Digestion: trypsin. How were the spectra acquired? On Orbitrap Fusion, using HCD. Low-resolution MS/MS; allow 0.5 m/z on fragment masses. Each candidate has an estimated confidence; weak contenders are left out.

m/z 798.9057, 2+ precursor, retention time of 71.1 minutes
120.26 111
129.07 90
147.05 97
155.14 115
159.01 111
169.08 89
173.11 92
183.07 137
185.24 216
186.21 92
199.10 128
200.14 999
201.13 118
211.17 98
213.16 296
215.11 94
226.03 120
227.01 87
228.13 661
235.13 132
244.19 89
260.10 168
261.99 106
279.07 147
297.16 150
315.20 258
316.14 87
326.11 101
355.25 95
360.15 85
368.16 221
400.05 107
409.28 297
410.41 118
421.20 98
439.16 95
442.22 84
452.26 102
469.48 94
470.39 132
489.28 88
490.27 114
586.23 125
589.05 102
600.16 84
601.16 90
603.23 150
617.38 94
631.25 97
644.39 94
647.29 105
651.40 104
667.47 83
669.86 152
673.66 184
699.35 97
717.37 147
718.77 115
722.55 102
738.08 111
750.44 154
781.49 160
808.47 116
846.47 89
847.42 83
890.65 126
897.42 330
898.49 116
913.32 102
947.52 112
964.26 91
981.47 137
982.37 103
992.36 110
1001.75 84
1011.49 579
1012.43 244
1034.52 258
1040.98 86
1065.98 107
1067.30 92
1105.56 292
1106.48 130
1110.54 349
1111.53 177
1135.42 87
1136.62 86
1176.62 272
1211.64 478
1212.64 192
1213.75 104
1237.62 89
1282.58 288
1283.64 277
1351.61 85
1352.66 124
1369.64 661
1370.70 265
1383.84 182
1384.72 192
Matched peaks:
129.07: y1-H2O
147.05: y1
200.14: a2
211.17: b2-NH3
228.13: b2
261.99: y2
297.16: b3-H2O
315.20: b3
368.16: b4-H2O
409.28: y3
586.23: b6
750.44: y6
897.42: y7
898.49: y7 isotope
1011.49: y8
1012.43: y8 isotope
1110.54: y9
1111.53: y9 isotope
1211.64: y10
1212.64: y10 isotope
1282.58: y11
1283.64: y11 isotope
1352.66: y12-NH3
1369.64: y12
1370.70: y12 isotope
Top candidate: NLSATVNFNNIFDK (confidence 99%)
PTMs: none | Molecular formula: C71H109N19O23 | Theoretical neutral mass: 1595.7944 Da | Mass error: +1.5 ppm | Share of listed intensity explained: 45% | Bond coverage: 10 of 13 | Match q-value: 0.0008 | Neutral mass: 1595.797 Da